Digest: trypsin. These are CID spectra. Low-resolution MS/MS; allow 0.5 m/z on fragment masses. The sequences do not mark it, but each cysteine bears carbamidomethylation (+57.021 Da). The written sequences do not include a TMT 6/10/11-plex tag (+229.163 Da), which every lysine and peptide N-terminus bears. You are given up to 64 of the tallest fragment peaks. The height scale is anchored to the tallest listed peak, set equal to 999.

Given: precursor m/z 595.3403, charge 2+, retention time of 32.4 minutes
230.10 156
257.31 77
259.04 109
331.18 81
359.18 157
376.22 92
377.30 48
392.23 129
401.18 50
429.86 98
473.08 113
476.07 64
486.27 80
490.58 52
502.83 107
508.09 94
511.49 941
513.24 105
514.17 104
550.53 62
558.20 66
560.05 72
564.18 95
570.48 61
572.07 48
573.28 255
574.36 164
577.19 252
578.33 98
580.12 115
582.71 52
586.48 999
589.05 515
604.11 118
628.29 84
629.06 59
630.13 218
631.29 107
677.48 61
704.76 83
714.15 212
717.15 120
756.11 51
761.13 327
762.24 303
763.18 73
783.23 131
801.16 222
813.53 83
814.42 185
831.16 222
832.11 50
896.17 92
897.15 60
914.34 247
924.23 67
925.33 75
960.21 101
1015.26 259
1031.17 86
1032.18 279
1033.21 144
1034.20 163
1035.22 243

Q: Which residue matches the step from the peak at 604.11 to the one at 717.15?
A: Delta = 113.04; match: leucine or isoleucine (L/I) (residue mass 113.08).

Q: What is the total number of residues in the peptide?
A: It contains 8 residues.

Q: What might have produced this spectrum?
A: ENLQSITR
Probability correct: 99%
Could also be: nothing close

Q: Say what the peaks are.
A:
- a_1, 331.18
- b_1 or y_6++, 359.18
- b_2, 473.08
- y_4, 476.07
- a_3, 558.20
- p-H2O++, 586.48
- y_5, 604.11
- b_4, 714.15
- y_6, 717.15
- b_5-H2O, 783.23
- b_5, 801.16
- y_7, 831.16
- y_7 iso1, 832.11
- b_6-H2O, 896.17
- b_6, 914.34
- b_7, 1015.26

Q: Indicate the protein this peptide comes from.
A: Regulator of G-protein signaling 3 (Rgs3, Q9DC04), residues 918 to 925.

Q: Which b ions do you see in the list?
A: b2, b4, b5, b6 and b7.

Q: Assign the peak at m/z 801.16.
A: Peak at m/z 801.16, assigned b_5: the first 5 residues (ENLQS), charge 1+.